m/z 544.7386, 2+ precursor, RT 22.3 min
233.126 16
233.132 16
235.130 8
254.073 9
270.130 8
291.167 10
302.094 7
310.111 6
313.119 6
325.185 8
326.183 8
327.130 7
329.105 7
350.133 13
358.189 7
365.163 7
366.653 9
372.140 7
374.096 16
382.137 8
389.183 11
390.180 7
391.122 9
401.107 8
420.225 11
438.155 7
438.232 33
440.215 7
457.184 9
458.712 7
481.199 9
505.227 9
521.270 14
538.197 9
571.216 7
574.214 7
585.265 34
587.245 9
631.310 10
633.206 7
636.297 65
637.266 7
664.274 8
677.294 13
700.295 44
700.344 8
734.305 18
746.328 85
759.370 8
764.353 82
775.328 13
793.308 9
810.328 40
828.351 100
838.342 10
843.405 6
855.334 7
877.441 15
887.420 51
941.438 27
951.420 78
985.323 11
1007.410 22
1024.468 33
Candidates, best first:
#1 M[Oxidation]IQDM[Oxidation]FSGK (high, 99%)
Modified residues: oxidation on M1 and oxidation on M5; Chemical formula: C45H73N11O16S2; Precursor error: -4.7 ppm; Matched intensity: 42%; Backbone bonds with an ion: 6 of 8; Protein: Pentraxin family member (LOC116063851, A0A8D0CUH9); Residues: 185-193; Neutral mass: 1087.463 Da; Order taken from the database: S7-K9
What each peak is:
233.126 16 none
233.132 16 a2
235.130 8 none
254.073 9 none
270.130 8 none
291.167 10 y3
302.094 7 none
310.111 6 none
313.119 6 none
325.185 8 b3-CH4SO
326.183 8 none
327.130 7 none
329.105 7 none
350.133 13 none
358.189 7 none
365.163 7 none
366.653 9 none
372.140 7 none
374.096 16 none
382.137 8 none
389.183 11 b3
390.180 7 none
391.122 9 none
401.107 8 none
420.225 11 y4-H2O
438.155 7 none
438.232 33 y4
440.215 7 b4-CH4SO
457.184 9 none
458.712 7 none
481.199 9 none
505.227 9 none
521.270 14 y5-CH4SO
538.197 9 QDM[Oxidation]F internal
571.216 7 none
574.214 7 none
585.265 34 y5
587.245 9 b5-CH4SO
631.310 10 none
633.206 7 none
636.297 65 y6-CH4SO
637.266 7 none
664.274 8 none
677.294 13 none
700.295 44 y6
700.344 8 none
734.305 18 none
746.328 85 none
759.370 8 none
764.353 82 y7-CH4SO
775.328 13 none
793.308 9 none
810.328 40 none
828.351 100 y7
838.342 10 none
843.405 6 none
855.334 7 none
877.441 15 y8-CH4SO
887.420 51 none
941.438 27 y8
951.420 78 none
985.323 11 none
1007.410 22 none
1024.468 33 none

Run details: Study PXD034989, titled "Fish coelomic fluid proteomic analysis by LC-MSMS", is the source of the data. Enzyme used for proteolysis: trypsin. The spectra were recorded on timsTOF Pro.